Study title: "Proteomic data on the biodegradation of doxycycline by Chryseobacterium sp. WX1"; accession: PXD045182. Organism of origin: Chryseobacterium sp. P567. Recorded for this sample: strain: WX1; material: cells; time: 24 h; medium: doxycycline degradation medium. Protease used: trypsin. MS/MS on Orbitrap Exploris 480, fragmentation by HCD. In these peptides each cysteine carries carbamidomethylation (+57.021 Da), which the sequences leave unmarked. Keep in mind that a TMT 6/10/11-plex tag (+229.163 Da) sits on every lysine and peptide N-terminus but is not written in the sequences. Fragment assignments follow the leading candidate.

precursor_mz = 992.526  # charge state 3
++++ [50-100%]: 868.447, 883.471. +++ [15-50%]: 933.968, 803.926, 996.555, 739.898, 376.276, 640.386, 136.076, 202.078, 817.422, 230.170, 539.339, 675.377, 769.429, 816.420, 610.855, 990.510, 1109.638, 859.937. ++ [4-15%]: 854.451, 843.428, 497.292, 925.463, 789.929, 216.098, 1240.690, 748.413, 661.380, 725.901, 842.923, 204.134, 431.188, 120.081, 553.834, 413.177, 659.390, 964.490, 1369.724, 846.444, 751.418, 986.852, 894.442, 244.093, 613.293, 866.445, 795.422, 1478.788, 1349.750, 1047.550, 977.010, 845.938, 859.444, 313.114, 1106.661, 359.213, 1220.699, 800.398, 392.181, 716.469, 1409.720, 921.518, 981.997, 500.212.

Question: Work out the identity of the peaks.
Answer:
376.276	y1 +K
539.339	y2 +Y
640.386	y3 +T
769.429	y4 +E
883.471	y5 +N
996.555	y6 +L
1109.638	y7 +L
1240.690	y8 +M
1369.724	y9 +E
359.213	b1 +E
716.469	b2 +K
497.292	b4 2+ +YN
1106.661	b5 +L
553.834	b5 2+
1220.699	b6 +N
610.855	b6 2+
1349.750	b7 +E
675.377	b7 2+
1478.788	b8 +E
739.898	b8 2+
803.926	b9 2+ +Q
868.447	b10 2+ +E
933.968	b11 2+ +M
990.510	b12 2+ +L
751.418	y4-H2O
866.445	y5-NH3
859.444	b10-H2O 2+
859.937	b10-NH3 2+
925.463	b11-NH3 2+
981.997	b12-NH3 2+
986.852	precursor-NH3 3+
216.098	int(NE-CO)
244.093	int(NE)
136.076	imm. Y
230.170	tag ion

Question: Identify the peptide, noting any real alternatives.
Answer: EKYNLNEEQEMLLNETYK (firm, 99%)

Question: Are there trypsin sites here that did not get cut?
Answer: missed=1; after K2.